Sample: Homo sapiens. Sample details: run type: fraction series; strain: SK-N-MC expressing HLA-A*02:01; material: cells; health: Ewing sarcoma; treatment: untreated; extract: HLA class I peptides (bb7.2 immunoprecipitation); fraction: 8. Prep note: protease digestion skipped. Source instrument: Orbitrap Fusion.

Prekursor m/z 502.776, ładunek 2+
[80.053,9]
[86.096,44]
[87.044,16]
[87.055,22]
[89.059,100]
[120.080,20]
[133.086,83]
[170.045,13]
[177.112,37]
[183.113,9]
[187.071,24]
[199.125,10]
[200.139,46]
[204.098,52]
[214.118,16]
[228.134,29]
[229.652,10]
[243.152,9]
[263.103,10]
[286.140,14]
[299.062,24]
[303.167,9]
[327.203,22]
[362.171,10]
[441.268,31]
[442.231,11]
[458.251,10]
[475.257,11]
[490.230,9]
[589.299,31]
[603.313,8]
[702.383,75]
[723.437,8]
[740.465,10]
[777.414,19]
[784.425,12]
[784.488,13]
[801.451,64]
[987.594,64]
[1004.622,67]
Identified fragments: 204.10 y2 +NA, 303.17 y3 +V, 777.41 y7, 228.13 b2 +NL, 327.20 b3 +V, 442.23 b4 +D, 589.30 b5 +F, 702.38 b6 +I, 801.45 b7 +V, 187.07 y2-NH3, 286.14 y3-NH3, 784.43 b7-NH3, 87.06 a1, 200.14 a2, 214.12 int(VN), 263.10 int(DF), 362.17 int(VDF), 475.26 int(LVDF), 86.10 imm L/I, 120.08 imm F
Proposed sequence: NLVDFIVNA (confident)
Modifications: none | Calculated monoisotopic mass: 1003.5338 Da | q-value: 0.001 | Protein match: PWWP domain-containing DNA repair factor 3B (PWWP3B, Q5H9M0) | Location: 555-563 | Organism: Homo sapiens | Measured neutral mass: 1003.537 Da | Order not fixed by the main ion series: N1-L2, N8-A9